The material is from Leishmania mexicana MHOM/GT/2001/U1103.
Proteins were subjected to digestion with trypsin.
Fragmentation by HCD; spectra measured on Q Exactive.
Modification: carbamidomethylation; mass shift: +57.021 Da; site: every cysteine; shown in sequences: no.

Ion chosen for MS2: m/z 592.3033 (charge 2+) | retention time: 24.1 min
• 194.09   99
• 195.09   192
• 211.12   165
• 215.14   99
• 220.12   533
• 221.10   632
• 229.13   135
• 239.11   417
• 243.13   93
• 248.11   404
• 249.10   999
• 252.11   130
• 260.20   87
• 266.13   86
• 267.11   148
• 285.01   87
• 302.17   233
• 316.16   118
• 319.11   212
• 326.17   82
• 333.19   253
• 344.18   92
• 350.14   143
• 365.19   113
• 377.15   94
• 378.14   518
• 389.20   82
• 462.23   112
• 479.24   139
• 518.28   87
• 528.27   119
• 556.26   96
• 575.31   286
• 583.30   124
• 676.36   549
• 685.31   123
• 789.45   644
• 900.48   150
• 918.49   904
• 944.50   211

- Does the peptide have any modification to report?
  None.

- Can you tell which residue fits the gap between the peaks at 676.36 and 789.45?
  Here the gap is 113.09, a match for leucine or isoleucine (L/I) with its residue mass of 113.08.

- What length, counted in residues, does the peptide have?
  10 residues.

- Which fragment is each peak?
  - y3, 333.19
- y4, 462.23
- y5, 575.31
- y6, 676.36
- y7, 789.45
- y8, 918.49
- y9++, 528.27
- b2, 266.13
- y2-NH3, 229.13
- y3-NH3, 316.16
- y8-H2O, 900.48
- b2-H2O, 248.11
- b2-NH3, 249.10
- b3-H2O, 377.15
- b3-NH3, 378.14
- p-H2O++, 583.30
- int. LT, 215.14
- int. EL, 243.13
- int. ELT-H2O, 326.17
- int. ELT, 344.18

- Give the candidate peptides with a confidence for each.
  QHELTLESAR (confidence 0.90)

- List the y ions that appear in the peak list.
  y3, y4, y5, y6, y7, y8 and y9.